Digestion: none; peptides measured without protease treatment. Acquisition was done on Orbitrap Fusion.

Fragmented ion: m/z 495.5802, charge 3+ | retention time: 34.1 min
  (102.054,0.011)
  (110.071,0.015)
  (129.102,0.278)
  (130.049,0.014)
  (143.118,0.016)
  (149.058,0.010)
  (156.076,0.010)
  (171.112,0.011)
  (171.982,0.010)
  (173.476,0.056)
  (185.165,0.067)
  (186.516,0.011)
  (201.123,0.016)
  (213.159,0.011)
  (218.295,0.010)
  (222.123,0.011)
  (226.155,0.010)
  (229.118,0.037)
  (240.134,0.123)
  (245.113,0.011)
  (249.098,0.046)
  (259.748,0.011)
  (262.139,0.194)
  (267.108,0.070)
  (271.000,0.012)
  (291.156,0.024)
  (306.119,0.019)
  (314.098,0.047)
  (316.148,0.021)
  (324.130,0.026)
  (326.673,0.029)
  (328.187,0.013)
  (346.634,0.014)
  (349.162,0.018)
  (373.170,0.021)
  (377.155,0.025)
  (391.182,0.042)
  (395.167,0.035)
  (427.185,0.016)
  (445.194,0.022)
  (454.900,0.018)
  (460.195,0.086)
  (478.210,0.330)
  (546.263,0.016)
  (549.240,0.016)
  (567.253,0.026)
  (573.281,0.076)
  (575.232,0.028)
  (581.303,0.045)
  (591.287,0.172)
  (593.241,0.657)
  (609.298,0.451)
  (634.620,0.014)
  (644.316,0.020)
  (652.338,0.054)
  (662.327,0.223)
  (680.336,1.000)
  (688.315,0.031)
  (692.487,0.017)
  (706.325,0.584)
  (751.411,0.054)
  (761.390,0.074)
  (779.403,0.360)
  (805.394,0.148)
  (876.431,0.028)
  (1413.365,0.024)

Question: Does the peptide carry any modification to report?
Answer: Negative.

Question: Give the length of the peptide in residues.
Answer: 14 amino acid residues.

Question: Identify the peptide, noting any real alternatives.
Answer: EHGATLAVIDSEKD
Conf.: firm

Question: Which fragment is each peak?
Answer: y2 (262.139) | y3 (391.182) | y4 (478.210) | y5 (593.241) | y6 (706.325) | y7 (805.394) | y8 (876.431) | y11^2 (581.303) | b2 (267.108) | b3 (324.130) | b4 (395.167) | b6 (609.298) | b7 (680.336) | b8 (779.403) | y2-NH3 (245.113) | y3-H2O (373.170) | y5-H2O (575.232) | y6-H2O (688.315) | b2-H2O (249.098) | b3-H2O (306.119) | b4-H2O (377.155) | b6-H2O (591.287) | b7-H2O (662.327) | b8-H2O (761.390) | a1 (102.054) | a7 (652.338) | a8 (751.411) | internal-AV-CO (143.118) | internal-AV (171.112) | internal-VI-CO (185.165) | internal-ID-CO (201.123) | internal-VI (213.159) | internal-ID (229.118) | internal-IDS (316.148) | internal-VID (328.187) | internal-IDSE (445.194) | H immonium (110.071)

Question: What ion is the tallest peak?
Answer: m/z 680.336, ion b7, the first 7 residues (EHGATLA), charge 1+.

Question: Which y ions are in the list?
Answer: y2, y3, y4, y5, y6, y7, y8 and y11.